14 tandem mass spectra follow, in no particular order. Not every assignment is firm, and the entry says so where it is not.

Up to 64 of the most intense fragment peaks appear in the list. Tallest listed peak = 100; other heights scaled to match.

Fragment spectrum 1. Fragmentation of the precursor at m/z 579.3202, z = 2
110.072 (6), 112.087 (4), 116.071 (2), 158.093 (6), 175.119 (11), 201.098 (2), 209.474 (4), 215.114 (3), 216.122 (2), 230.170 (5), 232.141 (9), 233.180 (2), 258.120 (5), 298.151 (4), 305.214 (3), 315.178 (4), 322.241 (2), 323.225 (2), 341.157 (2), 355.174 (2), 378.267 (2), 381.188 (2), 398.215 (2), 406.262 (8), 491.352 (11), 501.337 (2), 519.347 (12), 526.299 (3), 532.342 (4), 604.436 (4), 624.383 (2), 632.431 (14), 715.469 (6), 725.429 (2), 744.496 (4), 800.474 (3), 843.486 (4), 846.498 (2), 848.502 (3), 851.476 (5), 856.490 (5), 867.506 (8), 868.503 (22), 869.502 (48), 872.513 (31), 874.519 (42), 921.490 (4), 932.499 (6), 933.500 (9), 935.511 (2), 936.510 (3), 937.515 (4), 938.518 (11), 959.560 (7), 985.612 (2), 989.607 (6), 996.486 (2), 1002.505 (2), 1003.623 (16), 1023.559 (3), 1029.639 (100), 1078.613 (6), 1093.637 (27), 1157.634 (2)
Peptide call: [TMTpro]-TILM[Oxidation]M[Oxidation]GR
Confidence in the match: 0.70
Also possible: none in contention
Assignments: immonium R-NH3 112.09, y1-NH3 158.09, y1 175.12, y2-NH3 215.11, y2 232.14, intact tag 305.21, y3-CH4SO 315.18, a1 378.27, b1 406.26, a2 491.35, b2-H2O 501.34, b2 519.35, a3 604.44, b3 632.43, b4-CH4SO 715.47, parent 1157.63

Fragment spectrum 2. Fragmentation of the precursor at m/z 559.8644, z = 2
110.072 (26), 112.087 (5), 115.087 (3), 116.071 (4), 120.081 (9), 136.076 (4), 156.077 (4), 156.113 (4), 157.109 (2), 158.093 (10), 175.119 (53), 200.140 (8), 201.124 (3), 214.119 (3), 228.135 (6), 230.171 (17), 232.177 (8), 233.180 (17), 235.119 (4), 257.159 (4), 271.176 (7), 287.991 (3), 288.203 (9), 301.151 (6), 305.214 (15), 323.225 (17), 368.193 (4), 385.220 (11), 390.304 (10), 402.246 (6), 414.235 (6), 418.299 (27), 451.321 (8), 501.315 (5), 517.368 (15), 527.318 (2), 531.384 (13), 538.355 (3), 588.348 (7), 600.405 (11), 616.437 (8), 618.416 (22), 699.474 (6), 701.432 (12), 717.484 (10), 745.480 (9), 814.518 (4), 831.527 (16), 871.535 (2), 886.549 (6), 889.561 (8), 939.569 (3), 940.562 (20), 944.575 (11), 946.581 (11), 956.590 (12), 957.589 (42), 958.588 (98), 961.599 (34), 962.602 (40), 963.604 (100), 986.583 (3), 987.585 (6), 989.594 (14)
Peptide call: [TMTpro]-LLSVNIR
Confidence in the match: 0.90
Also possible: none in contention
Modified residues: a TMTpro tag on the N-terminus
Share of listed intensity explained: 31%
Bonds covered: 6 of 6
Protein's organism: Homo sapiens
Order not shown by the fragments: none
Assignments: immonium R-NH3 112.09, y1-H2O 157.11, y1-NH3 158.09, y1 175.12, y2-NH3 271.18, y2 288.20, internal-SVN 301.15, intact tag 305.21, y3-NH3 385.22, a1 390.30, y3 402.25, internal-LSVN 414.24, b1 418.30, y4 501.32, b2 531.38, y5 588.35, b3-H2O 600.41, b3 618.42, b4-H2O 699.47, y6 701.43, b4 717.48, b5 831.53

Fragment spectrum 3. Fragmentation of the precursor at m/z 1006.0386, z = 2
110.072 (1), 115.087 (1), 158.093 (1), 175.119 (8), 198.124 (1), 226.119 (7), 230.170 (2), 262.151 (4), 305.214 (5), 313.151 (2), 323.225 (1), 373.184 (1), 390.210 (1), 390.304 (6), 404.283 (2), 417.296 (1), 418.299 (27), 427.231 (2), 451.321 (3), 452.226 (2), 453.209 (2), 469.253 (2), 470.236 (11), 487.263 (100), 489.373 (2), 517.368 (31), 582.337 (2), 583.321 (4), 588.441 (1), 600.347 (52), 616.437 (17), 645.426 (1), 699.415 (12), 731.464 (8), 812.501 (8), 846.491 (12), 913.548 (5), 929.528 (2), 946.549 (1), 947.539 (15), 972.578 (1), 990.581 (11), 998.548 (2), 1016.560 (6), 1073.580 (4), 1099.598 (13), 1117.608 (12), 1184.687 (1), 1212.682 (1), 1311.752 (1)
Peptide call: no peptide assigned

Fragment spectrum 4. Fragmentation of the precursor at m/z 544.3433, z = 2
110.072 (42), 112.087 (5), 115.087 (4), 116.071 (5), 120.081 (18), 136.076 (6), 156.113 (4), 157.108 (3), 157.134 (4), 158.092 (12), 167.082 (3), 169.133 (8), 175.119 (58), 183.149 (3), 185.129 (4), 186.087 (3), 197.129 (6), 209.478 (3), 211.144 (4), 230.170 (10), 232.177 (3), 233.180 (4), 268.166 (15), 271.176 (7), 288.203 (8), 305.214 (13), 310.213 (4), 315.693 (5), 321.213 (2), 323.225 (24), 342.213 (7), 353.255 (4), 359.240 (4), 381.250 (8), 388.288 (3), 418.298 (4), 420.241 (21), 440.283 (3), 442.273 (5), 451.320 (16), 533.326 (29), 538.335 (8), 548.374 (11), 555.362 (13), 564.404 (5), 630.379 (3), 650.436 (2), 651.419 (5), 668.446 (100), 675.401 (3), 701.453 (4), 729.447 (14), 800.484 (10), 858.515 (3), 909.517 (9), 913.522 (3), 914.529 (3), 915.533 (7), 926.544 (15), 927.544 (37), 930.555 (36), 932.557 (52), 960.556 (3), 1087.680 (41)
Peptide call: [TMTpro]-DLPVALR
Confidence in the match: 0.85
Also possible: none in contention
Modified residues: a TMTpro tag on the N-terminus
Share of listed intensity explained: 50%
Bonds covered: 6 of 6
Protein's organism: Homo sapiens
Order not shown by the fragments: none
Assignments: immonium R-NH3 112.09, y1-H2O 157.11, y1-NH3 158.09, y1 175.12, internal-PVA 268.17, y2-NH3 271.18, y2 288.20, intact tag 305.21, internal-LPV 310.21, y3-NH3 342.21, y3 359.24, internal-LPVA 381.25, b1 420.24, b2 533.33, y5-NH3 538.34, y5 555.36, b3 630.38, y6-NH3 651.42, y6 668.45, a4 701.45, b4 729.45, b5 800.48, parent 1087.68

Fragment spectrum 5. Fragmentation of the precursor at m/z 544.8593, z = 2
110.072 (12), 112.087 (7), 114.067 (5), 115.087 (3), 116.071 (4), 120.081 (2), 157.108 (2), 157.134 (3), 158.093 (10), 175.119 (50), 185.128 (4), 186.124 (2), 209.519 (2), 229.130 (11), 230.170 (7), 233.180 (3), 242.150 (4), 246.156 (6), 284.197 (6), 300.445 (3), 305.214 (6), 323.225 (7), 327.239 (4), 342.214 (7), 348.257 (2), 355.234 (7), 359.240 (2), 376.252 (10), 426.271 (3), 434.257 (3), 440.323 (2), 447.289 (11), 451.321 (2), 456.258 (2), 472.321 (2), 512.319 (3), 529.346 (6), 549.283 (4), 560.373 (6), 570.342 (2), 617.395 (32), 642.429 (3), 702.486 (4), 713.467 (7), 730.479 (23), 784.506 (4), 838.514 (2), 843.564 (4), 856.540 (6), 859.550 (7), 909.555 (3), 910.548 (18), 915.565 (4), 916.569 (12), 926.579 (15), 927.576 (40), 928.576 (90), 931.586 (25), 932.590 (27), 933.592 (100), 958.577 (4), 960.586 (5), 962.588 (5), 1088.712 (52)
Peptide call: [TMTpro]-AAIGLLAR
Confidence in the match: 0.95
Also possible: none in contention
Modified residues: a TMTpro tag on the N-terminus
Share of listed intensity explained: 39%
Bonds covered: 7 of 7
Protein's organism: Homo sapiens
Order not shown by the fragments: none
Assignments: immonium R-NH3 112.09, y1-H2O 157.11, y1-NH3 158.09, y1 175.12, y2-NH3 229.13, internal-AIG 242.15, y2 246.16, internal-IGL 284.20, intact tag 305.21, y3-NH3 342.21, a1 348.26, internal-AIGL 355.23, y3 359.24, b1 376.25, b2 447.29, y4 472.32, y5-NH3 512.32, y5 529.35, b3 560.37, b4 617.40, y6 642.43, a5 702.49, y7 713.47, b5 730.48, b6 843.56, parent 1088.71

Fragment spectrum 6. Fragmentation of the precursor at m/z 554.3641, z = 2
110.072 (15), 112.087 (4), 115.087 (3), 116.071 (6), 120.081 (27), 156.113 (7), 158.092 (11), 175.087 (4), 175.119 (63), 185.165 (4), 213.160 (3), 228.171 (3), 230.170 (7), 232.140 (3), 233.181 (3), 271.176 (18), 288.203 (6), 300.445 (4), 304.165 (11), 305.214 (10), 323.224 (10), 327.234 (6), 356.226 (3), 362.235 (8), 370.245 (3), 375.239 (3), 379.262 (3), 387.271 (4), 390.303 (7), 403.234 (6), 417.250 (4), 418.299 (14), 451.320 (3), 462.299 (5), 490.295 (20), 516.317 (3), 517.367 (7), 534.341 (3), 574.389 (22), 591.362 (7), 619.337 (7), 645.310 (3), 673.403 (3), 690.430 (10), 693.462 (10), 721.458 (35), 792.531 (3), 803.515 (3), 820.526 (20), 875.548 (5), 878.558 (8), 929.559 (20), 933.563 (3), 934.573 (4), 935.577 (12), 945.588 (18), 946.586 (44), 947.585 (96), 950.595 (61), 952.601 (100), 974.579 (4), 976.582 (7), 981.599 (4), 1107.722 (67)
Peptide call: [TMTpro]-LVGFVIR
Confidence in the match: 0.75
Also possible: [TMTpro]-LVGFVLR, probability 0.15
Leucine and isoleucine cannot be told apart here.
Assignments (top candidate): immonium R-NH3 112.09, immonium F 120.08, y1-NH3 158.09, y1 175.12, y2-NH3 271.18, y2 288.20, internal-VGF 304.17, intact tag 305.21, y3-NH3 370.25, y3 387.27, a1 390.30, internal-VGFV 403.23, internal-GFVI 417.25, b1 418.30, b2 517.37, y4 534.34, b3 574.39, y5 591.36, y6-NH3 673.40, y6 690.43, a4 693.46, b4 721.46, a5 792.53, b5 820.53, parent 1107.72

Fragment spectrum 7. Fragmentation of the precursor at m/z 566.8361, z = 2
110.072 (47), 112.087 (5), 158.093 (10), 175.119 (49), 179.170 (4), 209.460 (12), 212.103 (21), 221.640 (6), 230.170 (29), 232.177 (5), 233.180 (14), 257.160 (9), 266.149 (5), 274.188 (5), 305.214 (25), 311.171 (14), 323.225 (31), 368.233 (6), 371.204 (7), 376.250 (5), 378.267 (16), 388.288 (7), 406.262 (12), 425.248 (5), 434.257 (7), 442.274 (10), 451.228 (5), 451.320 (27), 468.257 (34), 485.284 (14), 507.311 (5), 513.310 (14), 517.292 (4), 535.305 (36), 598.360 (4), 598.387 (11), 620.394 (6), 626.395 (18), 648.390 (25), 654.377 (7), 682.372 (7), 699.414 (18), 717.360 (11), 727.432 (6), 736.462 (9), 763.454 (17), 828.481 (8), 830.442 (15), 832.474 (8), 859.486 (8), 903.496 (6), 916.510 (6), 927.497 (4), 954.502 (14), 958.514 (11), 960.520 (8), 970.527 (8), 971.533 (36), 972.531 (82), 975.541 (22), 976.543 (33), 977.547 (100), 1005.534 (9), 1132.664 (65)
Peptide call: [TMTpro]-ETLPNVR
Confidence in the match: 0.60
Also possible: none in contention
Assignments: immonium R-NH3 112.09, y1-NH3 158.09, y1 175.12, y2-NH3 257.16, y2 274.19, intact tag 305.21, internal-PNV 311.17, y3-NH3 371.20, a1 406.26, b1 434.26, y4-NH3 468.26, y4 485.28, a2 507.31, b2-H2O 517.29, b2 535.31, a3 620.39, b3 648.39, y6 699.41, b4-H2O 727.43, b5 859.49, parent 1132.66

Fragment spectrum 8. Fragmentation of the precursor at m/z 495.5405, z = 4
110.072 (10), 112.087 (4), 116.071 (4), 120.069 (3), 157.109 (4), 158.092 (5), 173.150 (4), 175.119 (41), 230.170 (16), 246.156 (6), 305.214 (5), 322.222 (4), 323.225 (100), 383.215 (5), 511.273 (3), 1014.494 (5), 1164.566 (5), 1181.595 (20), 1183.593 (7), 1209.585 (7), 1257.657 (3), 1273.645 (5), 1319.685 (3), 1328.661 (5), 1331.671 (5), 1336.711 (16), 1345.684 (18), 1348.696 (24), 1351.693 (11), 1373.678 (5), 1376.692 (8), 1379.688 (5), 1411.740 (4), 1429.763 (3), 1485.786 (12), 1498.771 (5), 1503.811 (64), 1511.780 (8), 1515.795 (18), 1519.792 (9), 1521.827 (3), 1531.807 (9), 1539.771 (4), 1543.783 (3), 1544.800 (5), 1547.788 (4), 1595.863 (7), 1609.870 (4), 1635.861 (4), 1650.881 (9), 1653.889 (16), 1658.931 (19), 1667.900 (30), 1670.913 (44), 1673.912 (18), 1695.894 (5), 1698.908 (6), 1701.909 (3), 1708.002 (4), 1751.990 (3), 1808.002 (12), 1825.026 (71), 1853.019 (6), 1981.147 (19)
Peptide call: unknown

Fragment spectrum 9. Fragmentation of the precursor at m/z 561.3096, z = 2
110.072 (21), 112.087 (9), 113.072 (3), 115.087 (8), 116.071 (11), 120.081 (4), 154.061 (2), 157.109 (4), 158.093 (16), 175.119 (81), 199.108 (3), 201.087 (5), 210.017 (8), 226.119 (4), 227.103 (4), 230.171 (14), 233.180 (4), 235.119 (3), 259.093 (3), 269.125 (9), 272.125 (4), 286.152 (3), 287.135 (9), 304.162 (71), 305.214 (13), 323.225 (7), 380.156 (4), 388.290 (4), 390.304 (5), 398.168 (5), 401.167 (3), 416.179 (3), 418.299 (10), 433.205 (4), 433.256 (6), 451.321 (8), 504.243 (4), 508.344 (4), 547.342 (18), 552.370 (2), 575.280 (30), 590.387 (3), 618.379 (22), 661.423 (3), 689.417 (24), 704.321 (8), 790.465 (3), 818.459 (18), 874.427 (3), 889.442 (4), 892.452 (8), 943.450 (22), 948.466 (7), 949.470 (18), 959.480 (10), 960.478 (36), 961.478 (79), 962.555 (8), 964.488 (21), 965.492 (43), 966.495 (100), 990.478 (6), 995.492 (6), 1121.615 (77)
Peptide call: [TMTpro]-IEAAEER
Confidence in the match: 0.75
Also possible: [TMTpro]-LEAAEER, probability 0.15
Leucine and isoleucine cannot be told apart here.
Assignments (top candidate): immonium R-NH3 112.09, y1-H2O 157.11, y1-NH3 158.09, y1 175.12, internal-EAA 272.13, y2-H2O 286.15, y2-NH3 287.14, y2 304.16, intact tag 305.21, a1 390.30, internal-EAAE 401.17, y3-NH3 416.18, b1 418.30, y3 433.21, y4 504.24, b2 547.34, y5 575.28, a3 590.39, b3 618.38, a4 661.42, b4 689.42, y6 704.32, a5 790.47, b5 818.46, parent 1121.62

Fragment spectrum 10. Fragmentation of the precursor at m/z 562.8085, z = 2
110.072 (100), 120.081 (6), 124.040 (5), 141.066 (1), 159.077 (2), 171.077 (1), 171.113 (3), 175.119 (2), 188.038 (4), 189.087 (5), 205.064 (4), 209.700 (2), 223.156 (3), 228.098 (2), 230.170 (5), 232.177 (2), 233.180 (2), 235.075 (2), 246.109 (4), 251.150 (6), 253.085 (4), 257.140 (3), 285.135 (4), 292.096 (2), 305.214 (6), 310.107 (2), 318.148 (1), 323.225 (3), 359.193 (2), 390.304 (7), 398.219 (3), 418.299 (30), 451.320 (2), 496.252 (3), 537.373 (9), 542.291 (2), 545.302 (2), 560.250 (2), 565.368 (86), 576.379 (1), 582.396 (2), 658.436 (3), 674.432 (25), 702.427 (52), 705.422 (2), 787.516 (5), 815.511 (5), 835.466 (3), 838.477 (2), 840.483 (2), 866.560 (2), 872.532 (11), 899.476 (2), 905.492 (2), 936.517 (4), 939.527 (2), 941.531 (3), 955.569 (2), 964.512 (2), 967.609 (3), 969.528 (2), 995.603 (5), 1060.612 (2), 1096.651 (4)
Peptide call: [TMTpro]-LFHLGM[Oxidation]S
Confidence in the match: 0.35
Also possible: none in contention
Assignments: immonium H 110.07, immonium F 120.08, internal-LG 171.11, y2-CH4SO 189.09, internal-GM[Oxidation] 205.06, internal-HL-CO 223.16, y2-H2O 235.08, y3-CH4SO 246.11, internal-HL 251.15, y2 253.09, internal-FH-CO 257.14, internal-FH 285.14, y3-H2O 292.10, intact tag 305.21, y3 310.11, internal-LGM[Oxidation] 318.15, y4-CH4SO 359.19, a1 390.30, internal-FHL 398.22, b1 418.30, y5-CH4SO 496.25, a2 537.37, y5 560.25, b2 565.37, a3 674.43, b3 702.43, a4 787.52, b4 815.51, b5 872.53, b6-CH4SO 955.57

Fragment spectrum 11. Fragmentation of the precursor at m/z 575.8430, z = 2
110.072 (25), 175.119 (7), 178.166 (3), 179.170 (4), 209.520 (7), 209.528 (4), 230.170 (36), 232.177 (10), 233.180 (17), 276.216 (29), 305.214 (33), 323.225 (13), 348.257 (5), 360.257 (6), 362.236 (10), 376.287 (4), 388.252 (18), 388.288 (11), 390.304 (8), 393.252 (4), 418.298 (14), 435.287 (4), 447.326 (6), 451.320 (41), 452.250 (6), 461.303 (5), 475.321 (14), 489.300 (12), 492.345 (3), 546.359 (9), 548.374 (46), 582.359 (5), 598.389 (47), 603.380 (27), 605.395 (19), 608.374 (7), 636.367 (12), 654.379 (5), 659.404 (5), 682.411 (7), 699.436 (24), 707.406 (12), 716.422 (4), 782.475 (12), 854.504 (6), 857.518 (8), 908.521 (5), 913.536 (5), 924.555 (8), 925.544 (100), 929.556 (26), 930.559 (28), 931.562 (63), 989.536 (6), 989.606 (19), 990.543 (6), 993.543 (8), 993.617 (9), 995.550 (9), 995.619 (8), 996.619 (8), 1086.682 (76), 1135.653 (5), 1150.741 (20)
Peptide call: unassigned

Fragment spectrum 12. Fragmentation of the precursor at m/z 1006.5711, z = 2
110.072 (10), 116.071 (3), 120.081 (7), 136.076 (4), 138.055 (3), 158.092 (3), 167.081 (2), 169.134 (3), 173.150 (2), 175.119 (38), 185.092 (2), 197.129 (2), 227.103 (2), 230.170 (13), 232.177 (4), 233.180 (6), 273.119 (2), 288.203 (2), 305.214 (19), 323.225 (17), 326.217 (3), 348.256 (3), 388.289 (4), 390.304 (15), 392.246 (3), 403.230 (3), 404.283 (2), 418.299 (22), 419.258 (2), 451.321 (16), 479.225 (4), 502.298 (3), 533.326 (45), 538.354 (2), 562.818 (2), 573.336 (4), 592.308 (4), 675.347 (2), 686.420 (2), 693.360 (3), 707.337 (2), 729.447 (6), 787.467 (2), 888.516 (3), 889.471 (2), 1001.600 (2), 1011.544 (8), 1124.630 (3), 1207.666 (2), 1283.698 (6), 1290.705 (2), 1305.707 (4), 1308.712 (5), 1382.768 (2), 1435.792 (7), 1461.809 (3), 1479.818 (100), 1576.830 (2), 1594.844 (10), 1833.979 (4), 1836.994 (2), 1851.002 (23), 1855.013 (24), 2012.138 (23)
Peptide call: unassigned

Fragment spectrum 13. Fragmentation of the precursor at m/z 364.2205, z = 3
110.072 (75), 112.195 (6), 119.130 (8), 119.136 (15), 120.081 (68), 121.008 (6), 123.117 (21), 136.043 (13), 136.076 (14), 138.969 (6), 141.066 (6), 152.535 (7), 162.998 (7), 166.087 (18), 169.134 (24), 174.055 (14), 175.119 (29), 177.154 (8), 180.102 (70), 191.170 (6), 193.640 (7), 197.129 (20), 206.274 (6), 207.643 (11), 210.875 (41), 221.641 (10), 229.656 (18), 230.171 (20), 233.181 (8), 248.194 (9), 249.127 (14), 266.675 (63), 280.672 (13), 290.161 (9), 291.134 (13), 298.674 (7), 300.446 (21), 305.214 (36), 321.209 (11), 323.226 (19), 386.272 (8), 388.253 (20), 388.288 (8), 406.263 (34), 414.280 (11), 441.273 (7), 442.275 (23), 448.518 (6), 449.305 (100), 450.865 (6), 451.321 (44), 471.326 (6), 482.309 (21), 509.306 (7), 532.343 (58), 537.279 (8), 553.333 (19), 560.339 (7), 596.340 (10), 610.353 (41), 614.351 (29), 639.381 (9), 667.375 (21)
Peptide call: no confident match

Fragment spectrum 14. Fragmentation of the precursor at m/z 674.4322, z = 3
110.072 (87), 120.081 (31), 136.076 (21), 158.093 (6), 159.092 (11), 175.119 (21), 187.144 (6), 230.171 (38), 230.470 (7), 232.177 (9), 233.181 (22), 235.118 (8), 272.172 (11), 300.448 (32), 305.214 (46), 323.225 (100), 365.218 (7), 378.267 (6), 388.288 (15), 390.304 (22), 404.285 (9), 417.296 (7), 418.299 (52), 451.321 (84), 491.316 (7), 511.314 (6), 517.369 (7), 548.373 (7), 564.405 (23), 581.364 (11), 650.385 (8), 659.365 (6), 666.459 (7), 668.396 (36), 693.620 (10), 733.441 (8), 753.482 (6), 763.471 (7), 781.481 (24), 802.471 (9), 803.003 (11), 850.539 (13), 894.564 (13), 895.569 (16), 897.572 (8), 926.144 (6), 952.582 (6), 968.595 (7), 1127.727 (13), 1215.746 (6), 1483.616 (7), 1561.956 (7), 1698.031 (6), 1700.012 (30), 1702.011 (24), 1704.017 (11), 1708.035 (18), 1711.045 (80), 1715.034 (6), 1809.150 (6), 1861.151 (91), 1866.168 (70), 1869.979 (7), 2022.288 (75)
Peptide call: none found

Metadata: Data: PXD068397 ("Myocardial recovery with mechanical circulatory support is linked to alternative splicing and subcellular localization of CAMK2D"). Species sampled: Homo sapiens. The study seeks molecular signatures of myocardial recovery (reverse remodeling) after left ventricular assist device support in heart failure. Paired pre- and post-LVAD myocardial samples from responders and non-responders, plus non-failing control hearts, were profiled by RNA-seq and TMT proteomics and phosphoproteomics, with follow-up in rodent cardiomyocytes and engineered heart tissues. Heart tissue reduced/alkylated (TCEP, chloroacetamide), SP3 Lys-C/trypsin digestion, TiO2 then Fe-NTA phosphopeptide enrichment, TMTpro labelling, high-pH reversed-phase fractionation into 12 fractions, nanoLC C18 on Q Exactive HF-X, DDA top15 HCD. Protease used: trypsin. What were the spectra measured on? Q Exactive HF-X. Charge deconvolution was applied to those fragments whose charge was readable.